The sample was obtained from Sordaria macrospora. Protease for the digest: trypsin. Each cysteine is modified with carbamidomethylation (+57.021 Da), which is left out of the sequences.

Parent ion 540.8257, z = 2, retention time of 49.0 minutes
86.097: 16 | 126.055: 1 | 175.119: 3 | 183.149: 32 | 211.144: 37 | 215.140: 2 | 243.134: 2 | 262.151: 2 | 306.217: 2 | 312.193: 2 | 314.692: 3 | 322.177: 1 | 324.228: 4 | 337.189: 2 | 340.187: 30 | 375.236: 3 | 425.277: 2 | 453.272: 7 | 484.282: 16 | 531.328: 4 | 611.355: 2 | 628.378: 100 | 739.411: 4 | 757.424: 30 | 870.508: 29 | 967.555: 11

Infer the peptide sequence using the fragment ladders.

For precursor m/z 540.8257 and charge 2+: neutral mass 1079.637 Da.

y series | from C-terminus | start H2O + H+ (19.018):
y1 175.119: +156.101 = R
y2 262.151: +87.032 = S
y3 375.236: +113.085 = L/I
y? 531.328: +156.092 = a gap consistent with R, or G + V
y? 628.378: +97.050 = P
y? 757.424: +129.046 = E
y? 870.508: +113.084 = L/I
y? 967.555: +97.047 = P
Mass difference, last y ion to MH+: 113.09 = L/I

The b ladder begins at 1.007 (a proton) and is read from the N-terminus:
b2 211.144: +210.137 = a gap consistent with L/I + P
b3 324.228: +113.084 = L/I
b4 453.272: +129.044 = E

Reading, N- to C-terminus: LPLEP<gap 156.092>LSR (unresolved stretches are given as masses). L is written for L/I.

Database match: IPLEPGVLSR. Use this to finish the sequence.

156.092 = GV (calculated 156.090)
Peptide mass: 1079.634 Da (calculated).

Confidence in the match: 0.99
Peaks accounted for: y1 175.119, y2 262.151, y3 375.236, y5 531.328, y6 628.378, y6^2 314.692, y7 757.424, y8 870.508, y9 967.555, y9^2 484.282, b2 211.144, b3 324.228, b4 453.272, y6-NH3 611.355, y7-H2O 739.411, b3-H2O 306.217, a2 183.149, a4 425.277, internal LE-CO 215.140, internal LE 243.134, internal PLE-H2O 322.177, internal PLE 340.187, L/I immonium 86.097